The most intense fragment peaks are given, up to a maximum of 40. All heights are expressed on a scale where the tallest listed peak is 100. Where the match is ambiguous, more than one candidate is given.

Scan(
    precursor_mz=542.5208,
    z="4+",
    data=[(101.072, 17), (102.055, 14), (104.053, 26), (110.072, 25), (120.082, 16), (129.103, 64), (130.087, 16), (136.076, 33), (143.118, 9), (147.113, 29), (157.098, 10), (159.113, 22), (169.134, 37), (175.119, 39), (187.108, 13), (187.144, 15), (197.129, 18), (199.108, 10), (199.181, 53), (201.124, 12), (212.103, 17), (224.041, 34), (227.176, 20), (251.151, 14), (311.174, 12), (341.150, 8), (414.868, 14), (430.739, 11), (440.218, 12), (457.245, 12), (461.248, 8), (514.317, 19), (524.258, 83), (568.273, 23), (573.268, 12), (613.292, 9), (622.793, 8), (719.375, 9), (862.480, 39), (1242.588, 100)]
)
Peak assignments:
101.072	immonium Q
102.055	immonium E
104.053	immonium M
110.072	immonium H
136.076	immonium Y
169.134	int PV-CO
175.119	y1
197.129	int PV
199.181	a2
212.103	int PN
227.176	b2
311.174	int PVN
414.868	y10^3
440.218	int PVNE
524.258	y4
568.273	int PVNEQ
573.268	y9^2
1242.588	y10
Best candidate: LLPVNEQMPNESYKPHDR [good, 90%]
Mods: none; Elemental formula: C94H147N27O30S; Calculated monoisotopic mass: 2166.0528 Da; Error: +0.6 ppm; Explained intensity: 59%; Backbone bonds with an ion: 5 of 17; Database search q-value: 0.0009; Protein's organism: Bacillus subtilis; Neutral mass: 2166.054 Da; Termini: one end was not made by the enzyme; Residues whose order the peaks leave open: P3-M8, N10-K14, P15-D17

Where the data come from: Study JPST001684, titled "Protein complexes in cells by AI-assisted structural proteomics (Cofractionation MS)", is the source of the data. Source species: Bacillus subtilis subsp. subtilis str. 168. Conditions of this sample: strain: 168. The digestion used trypsin. Spectra were acquired on Q Exactive.